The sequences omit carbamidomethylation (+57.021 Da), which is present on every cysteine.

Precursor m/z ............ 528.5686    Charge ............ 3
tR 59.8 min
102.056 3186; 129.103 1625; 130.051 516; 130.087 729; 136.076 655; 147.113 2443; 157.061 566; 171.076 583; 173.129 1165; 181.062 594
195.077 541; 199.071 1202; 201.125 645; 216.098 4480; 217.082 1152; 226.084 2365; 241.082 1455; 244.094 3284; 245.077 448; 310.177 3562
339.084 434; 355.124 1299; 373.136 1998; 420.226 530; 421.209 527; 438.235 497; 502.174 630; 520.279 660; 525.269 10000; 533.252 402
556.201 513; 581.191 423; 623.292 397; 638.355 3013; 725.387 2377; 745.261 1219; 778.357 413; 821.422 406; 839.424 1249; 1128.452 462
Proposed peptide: NEEENENSISQYK (prob. 0.98)
Mods: none | Error: +5.8 ppm | Explained intensity: 83% | Bond coverage: 10 of 12 | Protein match: Small ribosomal subunit protein mS35 (MRPS35, P82673) | Position in protein: 301-313 | Organism: Homo sapiens | Precursor neutral mass: 1582.684 Da
Ion assignments: 102.06: Imm-E, 129.10: y1-H2O, 130.09: y1-NH3, 136.08: Imm-Y, 147.11: y1, 173.13: int SI-CO, 201.13: int SI, 216.10: a2, 226.08: b2-H2O, 244.09: b2, 310.18: y2, 355.12: b3-H2O, 373.14: b3, 420.23: y3-H2O, 421.21: y3-NH3, 438.24: y3, 502.17: b4, 525.27: y4, 533.25: y9-NH3++, 638.36: y5, 725.39: y6, 745.26: b6, 821.42: y7-H2O, 839.42: y7, 1128.45: b10-H2O

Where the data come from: The sample originates from Homo sapiens. The sample: material: colorectal tissue, microdissected cells (FFPE); clinical group: adenoma. The proteins were cleaved with trypsin. Fragmented using HCD.